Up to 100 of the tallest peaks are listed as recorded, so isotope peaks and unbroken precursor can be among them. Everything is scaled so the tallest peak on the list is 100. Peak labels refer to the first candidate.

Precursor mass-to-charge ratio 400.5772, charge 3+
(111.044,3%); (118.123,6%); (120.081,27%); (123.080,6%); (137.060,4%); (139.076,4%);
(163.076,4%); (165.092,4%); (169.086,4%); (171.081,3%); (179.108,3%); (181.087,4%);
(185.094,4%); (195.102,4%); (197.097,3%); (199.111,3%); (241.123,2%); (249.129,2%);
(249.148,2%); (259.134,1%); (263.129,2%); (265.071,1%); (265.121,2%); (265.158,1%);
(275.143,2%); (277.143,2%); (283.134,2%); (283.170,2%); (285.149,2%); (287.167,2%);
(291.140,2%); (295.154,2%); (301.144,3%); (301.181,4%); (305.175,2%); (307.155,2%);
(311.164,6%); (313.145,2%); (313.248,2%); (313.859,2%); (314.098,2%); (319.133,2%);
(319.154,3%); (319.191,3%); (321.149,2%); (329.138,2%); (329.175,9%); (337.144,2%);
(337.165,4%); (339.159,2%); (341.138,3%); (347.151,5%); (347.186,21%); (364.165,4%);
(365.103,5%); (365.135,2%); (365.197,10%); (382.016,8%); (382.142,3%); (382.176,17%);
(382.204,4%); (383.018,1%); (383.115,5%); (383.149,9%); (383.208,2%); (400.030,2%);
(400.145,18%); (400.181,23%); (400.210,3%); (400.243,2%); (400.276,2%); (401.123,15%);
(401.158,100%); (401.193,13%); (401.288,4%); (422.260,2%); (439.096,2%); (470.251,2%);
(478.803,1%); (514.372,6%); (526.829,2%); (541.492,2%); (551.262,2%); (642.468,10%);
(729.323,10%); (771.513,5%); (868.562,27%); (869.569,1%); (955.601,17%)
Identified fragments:
514.372 y4
642.468 y5 +K
771.513 y6 +E
868.562 y7 +P
955.601 y8 +S
526.829 y9²⁺ +P
120.081 imm(F)
869.569 y7+i
Putative IDs:
  FPSPEKLLRL (very strong, 99%)
PTMs: none
Formula: C57H94N14O14
Monoisotopic mass: 1198.7074 Da
Precursor error: +2.0 ppm
Backbone bonds with an ion: 6 of 9
Source protein: Ran GTPase-activating protein 1 (RANGAP1, P46060)
Taxon: Homo sapiens
Neutral mass: 1198.710 Da

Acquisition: Biological source: Homo sapiens. Experimental condition: material: primary tumor tissue (rectum); clinical group: rectum adenocarcinoma; extract: HLA class I peptides (W6/32 immunoprecipitation). Take into account that no protease digestion was applied to these peptides. Acquisition instrument: Orbitrap Ascend.